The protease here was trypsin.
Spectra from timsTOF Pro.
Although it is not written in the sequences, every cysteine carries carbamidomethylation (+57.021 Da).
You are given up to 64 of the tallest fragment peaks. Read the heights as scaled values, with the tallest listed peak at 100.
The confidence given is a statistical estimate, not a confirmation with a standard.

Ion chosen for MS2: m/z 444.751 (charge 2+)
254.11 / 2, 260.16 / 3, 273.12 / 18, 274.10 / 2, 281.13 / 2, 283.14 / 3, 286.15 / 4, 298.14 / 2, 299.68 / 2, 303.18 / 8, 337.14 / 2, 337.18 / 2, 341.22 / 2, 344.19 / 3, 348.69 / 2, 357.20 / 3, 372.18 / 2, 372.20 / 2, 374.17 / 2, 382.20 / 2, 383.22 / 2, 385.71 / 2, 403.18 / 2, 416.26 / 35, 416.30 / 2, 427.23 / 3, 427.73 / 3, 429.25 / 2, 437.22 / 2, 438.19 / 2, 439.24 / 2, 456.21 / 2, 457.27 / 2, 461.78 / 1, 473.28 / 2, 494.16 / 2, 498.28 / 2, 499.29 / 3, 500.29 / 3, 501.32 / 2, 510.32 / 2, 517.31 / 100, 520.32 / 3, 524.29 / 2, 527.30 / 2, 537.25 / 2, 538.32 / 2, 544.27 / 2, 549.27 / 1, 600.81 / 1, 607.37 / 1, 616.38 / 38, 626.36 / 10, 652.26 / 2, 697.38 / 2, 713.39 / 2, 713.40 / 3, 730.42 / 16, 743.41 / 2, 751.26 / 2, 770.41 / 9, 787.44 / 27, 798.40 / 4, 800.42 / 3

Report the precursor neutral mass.
The calculation (m/z − 1.00728) × 2 returns 887.487 Da.

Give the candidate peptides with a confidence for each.
TGNVTIGAR (0.99)

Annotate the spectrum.
y3 +GAR = 303.18 | y4 +I = 416.26 | y5 +T = 517.31 | y6 +V = 616.38 | y7 +N = 730.42 | y8 +G = 787.44 | b3 +TGN = 273.12 | b4 +V = 372.18 | y3-NH3 = 286.15 | y5-H2O = 499.29 | y5-NH3 = 500.29 | y6-H2O++ = 299.68 | y7-NH3 = 713.39 | y7-NH3++ = 357.20 | y8-NH3 = 770.41 | y8-NH3++ = 385.71 | b5-NH3 = 456.21 | a4 = 344.19

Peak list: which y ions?
y3, y4, y5, y6, y7 and y8.

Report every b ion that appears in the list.
b3 and b4.

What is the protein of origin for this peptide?
Alpha-ketoglutarate decarboxylase (SAMN05444388_101693, A0A1M5H4P3), residues 151 to 159; the same sequence is also encoded elsewhere (other genes: 1).